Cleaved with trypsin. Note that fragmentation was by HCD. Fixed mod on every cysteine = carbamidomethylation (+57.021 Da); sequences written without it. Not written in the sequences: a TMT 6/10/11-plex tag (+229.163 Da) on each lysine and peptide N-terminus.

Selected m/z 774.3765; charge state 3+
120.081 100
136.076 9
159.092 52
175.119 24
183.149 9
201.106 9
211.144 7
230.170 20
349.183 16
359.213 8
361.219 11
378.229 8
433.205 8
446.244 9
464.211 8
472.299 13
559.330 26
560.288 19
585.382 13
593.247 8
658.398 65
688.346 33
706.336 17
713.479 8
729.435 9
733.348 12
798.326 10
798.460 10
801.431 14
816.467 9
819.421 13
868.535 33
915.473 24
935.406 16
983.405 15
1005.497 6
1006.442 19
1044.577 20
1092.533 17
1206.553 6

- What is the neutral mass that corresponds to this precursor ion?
  From (m/z − 1.00728) × 3 we get 2320.108 Da.

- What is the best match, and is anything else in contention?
  ELIGSSLDFFGQSYDEER
Probability: 99%

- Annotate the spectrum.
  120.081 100 immonium F
136.076 9 immonium Y
159.092 52 ?
175.119 24 y1
183.149 9 ?
201.106 9 ?
211.144 7 ?
230.170 20 intact tag
349.183 16 ?
359.213 8 b1
361.219 11 ?
378.229 8 ?
433.205 8 y3
446.244 9 ?
464.211 8 ?
472.299 13 b2
559.330 26 ?
560.288 19 ?
585.382 13 b3
593.247 8 ?
658.398 65 ?
688.346 33 ?
706.336 17 ?
713.479 8 ?
729.435 9 b5
733.348 12 ?
798.326 10 y6
798.460 10 b6-H2O
801.431 14 ?
816.467 9 b6
819.421 13 ?
868.535 33 ?
915.473 24 ?
935.406 16 ?
983.405 15 y8
1005.497 6 ?
1006.442 19 ?
1044.577 20 b8
1092.533 17 ?
1206.553 6 ?